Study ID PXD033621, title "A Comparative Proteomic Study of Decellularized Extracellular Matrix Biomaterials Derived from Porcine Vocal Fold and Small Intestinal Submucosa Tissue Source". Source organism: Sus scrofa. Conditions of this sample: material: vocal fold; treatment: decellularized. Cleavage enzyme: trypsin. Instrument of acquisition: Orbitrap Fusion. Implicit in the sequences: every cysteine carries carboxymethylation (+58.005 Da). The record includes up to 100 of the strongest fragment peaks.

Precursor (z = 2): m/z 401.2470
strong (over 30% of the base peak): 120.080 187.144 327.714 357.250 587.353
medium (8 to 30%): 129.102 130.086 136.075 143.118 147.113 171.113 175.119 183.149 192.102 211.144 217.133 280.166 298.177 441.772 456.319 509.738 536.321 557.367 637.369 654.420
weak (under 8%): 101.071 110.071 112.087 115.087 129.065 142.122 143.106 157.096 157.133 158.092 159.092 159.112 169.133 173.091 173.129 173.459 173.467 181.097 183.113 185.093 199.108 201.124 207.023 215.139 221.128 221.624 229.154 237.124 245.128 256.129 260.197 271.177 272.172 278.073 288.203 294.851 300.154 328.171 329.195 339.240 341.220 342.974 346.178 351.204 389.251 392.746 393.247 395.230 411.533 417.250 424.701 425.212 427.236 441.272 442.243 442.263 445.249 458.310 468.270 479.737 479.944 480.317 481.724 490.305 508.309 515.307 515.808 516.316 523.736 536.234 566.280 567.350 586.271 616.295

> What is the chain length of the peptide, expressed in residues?
It contains 7 residues.

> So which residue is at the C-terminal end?
Lysine [K].

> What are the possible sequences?
FPTVPIK
Confidence: 99%

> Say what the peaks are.
| m/z | ion |
|---|---|
| 120.080 | imm F |
| 327.714 | y6²⁺ |
| 357.250 | y3 |
| 147.113 | y1 |
| 654.420 | y6 |
| 557.367 | y5 |
| 129.102 | y1-H2O |
| 217.133 | a2 |
| 456.319 | y4 |
| 130.086 | y1-NH3 |
| 280.166 | internal PTV-H2O |
| 183.149 | internal PI-CO |
| 211.144 | internal PI |
| 298.177 | internal PTV |
| 171.113 | internal PT-CO |
| 637.369 | b6-H2O |
| 199.108 | internal PT |
| 260.197 | y2 |
| 245.128 | b2 |
| 181.097 | internal PT-H2O |
| 173.129 | internal TV-CO |
| 427.236 | b4-H2O |
| 339.240 | y3-H2O |
| 395.230 | internal PTVP |
| 445.249 | b4 |
| 201.124 | internal TV |
| 183.113 | internal TV-H2O |
| 346.178 | b3 |
| 417.250 | a4 |

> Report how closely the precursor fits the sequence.
The error is -0.2 ppm relative to the theoretical m/z of 401.2471.

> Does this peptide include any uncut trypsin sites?
Missed sites: 0.

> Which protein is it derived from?
Myomesin-1 (MYOM1, A0A480KXA1), residues 1209 to 1215; the same sequence is also encoded elsewhere (other genes: 4).